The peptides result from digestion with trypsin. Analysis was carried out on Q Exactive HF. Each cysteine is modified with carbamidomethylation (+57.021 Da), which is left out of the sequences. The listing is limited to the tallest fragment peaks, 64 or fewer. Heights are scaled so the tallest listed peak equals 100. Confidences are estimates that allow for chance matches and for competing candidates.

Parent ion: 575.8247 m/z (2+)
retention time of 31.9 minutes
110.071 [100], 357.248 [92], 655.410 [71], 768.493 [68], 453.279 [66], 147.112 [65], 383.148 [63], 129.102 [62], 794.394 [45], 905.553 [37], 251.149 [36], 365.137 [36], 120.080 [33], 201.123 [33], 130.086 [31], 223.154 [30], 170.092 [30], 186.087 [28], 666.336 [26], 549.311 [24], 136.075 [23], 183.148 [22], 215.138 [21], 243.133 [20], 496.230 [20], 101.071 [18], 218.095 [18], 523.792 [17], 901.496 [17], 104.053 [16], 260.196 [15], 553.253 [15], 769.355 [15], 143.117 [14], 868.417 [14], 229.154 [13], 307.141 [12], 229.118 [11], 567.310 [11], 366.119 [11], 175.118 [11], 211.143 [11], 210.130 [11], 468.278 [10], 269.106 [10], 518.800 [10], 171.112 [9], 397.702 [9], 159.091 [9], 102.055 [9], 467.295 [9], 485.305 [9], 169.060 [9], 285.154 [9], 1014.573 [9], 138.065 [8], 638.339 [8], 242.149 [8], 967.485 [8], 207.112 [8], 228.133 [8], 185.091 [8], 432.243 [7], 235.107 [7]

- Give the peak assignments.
  y1 +K (147.112); y2 +L (260.196); y3 +P (357.248); y4 +Q (485.305); y6 +GI (655.410); y7 +L (768.493); y8 +H (905.553); y8++ (453.279); y9++ +M (518.800); b3 +NMH (383.148); b4 +L (496.230); b5 +G (553.253); b6 +I (666.336); b7 +Q (794.394); b7++ (397.702); y1-H2O (129.102); y1-NH3 (130.086); y4-H2O (467.295); y4-NH3 (468.278); b3-H2O (365.137); b3-NH3 (366.119); a2 (218.095); a6 (638.339); prec-NH3++ (567.310); int LG-CO (143.117); int LG (171.112); int PL-CO (183.148); int PL (211.143); int HL-CO (223.154); int IQ (242.149); int HL (251.149); int MH (269.106); immonium Q (101.071); immonium M (104.053); immonium H (110.071)

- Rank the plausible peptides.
  NMHLGIQPLK
Confidence: 0.99
Not ruled out: n/a

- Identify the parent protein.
  beta-N-acetylhexosaminidase (LOC116300351, A0A6P8IF06, Actinia tenebrosa), residues 520 to 529.

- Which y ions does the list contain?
  y1, y2, y3, y4, y6, y7, y8 and y9.

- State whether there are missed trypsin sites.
  No.